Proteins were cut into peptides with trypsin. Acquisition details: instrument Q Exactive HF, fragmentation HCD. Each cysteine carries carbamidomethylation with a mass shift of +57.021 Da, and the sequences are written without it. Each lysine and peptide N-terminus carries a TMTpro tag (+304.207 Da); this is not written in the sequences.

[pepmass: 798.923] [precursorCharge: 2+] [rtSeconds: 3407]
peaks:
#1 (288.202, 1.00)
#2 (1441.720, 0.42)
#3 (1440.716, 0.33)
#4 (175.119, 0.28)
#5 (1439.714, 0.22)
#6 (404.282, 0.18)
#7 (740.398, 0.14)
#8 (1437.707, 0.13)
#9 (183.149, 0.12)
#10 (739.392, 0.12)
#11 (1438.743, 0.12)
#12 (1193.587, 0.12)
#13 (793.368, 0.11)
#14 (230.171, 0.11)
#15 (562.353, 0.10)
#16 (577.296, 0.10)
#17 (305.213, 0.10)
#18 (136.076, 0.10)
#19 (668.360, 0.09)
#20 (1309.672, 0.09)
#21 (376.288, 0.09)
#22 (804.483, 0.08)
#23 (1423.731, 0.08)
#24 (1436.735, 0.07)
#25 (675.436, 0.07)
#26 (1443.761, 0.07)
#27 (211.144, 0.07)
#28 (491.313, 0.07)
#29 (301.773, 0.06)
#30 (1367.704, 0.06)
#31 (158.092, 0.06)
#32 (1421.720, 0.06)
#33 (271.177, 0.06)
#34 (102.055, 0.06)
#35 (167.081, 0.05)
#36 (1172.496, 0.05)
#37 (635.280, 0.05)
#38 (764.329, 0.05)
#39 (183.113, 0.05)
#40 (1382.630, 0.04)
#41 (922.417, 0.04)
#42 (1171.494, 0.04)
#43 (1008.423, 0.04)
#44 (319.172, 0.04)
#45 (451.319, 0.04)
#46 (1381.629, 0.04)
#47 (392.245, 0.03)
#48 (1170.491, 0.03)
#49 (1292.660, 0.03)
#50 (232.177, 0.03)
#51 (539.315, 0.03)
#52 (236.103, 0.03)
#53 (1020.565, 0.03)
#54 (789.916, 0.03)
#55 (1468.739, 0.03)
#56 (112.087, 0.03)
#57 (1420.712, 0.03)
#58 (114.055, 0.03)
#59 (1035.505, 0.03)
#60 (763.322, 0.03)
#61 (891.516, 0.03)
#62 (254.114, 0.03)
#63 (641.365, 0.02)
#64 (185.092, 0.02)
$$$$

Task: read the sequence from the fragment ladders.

At charge 2+, a precursor m/z of 798.923 gives a neutral mass of 1595.831 Da.

From a start of water plus a proton (19.018), the y ions read from the C-terminal end:
y1 175.119: +156.101 = R
y2 288.202: +113.083 = L/I
y? 577.296: +289.094 = residues not identified by this step
y? 793.368: +216.072 = possibly D + T, or E + S
y? 922.417: +129.049 = E
y? 1035.505: +113.088 = L/I
y? 1193.587: +158.082 = possibly A + S, or G + T
Delta mass, final y ion to intact peptide (MH+): 403.25 = V with the terminal +304.21

Take a proton (1.007) as the start and read the b series from the N-terminus:
b1 404.282: +403.275 = V with the terminal +304.21
b2 491.313: +87.031 = S
b3 562.353: +71.040 = A
b4 675.436: +113.083 = L/I
b5 804.483: +129.047 = E
b6 891.516: +87.033 = S
b7 1020.565: +129.049 = E

Sequence with mass gaps: VSALESE<gap 289.094>LR. Each L may be isoleucine.

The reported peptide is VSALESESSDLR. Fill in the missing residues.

Gap 289.094 -> SSD (289.091)
Whole peptide: calculated 1595.833 Da, measured 1595.831.

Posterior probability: 0.99
Identified fragments:
| m/z | ion |
|---|---|
| 102.055 | immonium E |
| 112.087 | immonium R-NH3 |
| 158.092 | y1-NH3+ |
| 175.119 | y1+ |
| 271.177 | y2-NH3+ |
| 288.202 | y2+ |
| 305.213 | cleaved tag |
| 376.288 | a1+ |
| 404.282 | b1+ |
| 491.313 | b2+ |
| 562.353 | b3+ |
| 577.296 | y5+ |
| 675.436 | b4+ |
| 789.916 | p-H2O++ |
| 793.368 | y7+ |
| 804.483 | b5+ |
| 891.516 | b6+ |
| 922.417 | y8+ |
| 1020.565 | b7+ |
| 1035.505 | y9+ |
| 1193.587 | y11+ |